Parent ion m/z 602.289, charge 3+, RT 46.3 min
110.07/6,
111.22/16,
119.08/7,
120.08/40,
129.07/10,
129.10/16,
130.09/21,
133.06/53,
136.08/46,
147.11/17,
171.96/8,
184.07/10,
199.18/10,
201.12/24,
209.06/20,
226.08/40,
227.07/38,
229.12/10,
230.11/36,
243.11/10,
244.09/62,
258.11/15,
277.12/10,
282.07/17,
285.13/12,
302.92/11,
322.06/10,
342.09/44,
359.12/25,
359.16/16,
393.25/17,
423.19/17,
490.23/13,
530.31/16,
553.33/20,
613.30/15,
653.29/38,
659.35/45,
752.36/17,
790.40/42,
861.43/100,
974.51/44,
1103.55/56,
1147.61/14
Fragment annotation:
mz,ion
110.07,Imm-H
120.08,Imm-F
129.10,y1-H2O
130.09,y1-NH3
147.11,y1
201.12,internal DL-CO
226.08,b2-H2O
227.07,b2-NH3
229.12,internal DL
230.11,internal TQ
244.09,b2
258.11,internal QE
285.13,internal HF
342.09,b3-NH3
359.12,b3
393.25,y3
530.31,y4
659.35,y5
790.40,y6
861.43,y7
974.51,y8
1103.55,y9
Best match: DQDLTQEIAMEHFVK with an M+1 precursor (highly likely)
Chemical formula: C78H122N20O27S
Matched intensity: 65%
Protein match: A-kinase anchor protein 8-like (AKAP8L, Q9ULX6)
Location: 463-477
Order not fixed by the main ion series: D1-Q2, L4-Q6, F13-V14

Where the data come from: Sample origin: Homo sapiens. enzyme=trypsin. The method of fragmentation was HCD.